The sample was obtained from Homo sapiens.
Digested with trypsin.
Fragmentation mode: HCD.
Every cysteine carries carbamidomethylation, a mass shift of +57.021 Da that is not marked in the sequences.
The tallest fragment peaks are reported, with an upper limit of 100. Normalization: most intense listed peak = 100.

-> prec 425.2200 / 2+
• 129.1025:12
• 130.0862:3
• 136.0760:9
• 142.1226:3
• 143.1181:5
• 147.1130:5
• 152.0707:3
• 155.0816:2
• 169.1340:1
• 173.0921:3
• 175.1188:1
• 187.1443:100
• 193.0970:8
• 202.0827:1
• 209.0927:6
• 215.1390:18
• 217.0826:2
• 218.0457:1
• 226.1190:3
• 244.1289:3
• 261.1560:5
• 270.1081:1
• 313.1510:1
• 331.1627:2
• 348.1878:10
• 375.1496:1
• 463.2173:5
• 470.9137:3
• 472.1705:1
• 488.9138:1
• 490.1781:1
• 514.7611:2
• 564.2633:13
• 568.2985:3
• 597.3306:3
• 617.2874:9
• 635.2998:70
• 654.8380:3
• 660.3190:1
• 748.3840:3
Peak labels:
* 147.1130 = y1 +K
* 261.1560 = y2 +N
* 348.1878 = y3 +S
* 463.2173 = y4 +D
* 564.2633 = y5 +T
* 635.2998 = y6 +A
* 748.3840 = y7 +L
* 215.1390 = b2 +TL
* 129.1025 = y1-H2O
* 130.0862 = y1-NH3
* 244.1289 = y2-NH3
* 331.1627 = y3-NH3
* 617.2874 = y6-H2O
* 187.1443 = a2
* 155.0816 = internal-AT-H2O
* 173.0921 = internal-AT
* 202.0827 = internal-SN
* 217.0826 = internal-TD
* 375.1496 = internal-ATDS
Peptide: TLATDSNK
How sure: 99%
Modified residues: none
Chemical formula: C34H60N10O15
Backbone bonds with an ion: 7 of 7
Source protein: Interferon-related developmental regulator 2 (IFRD2, Q12894)
Location: 312-319
Taxon: Homo sapiens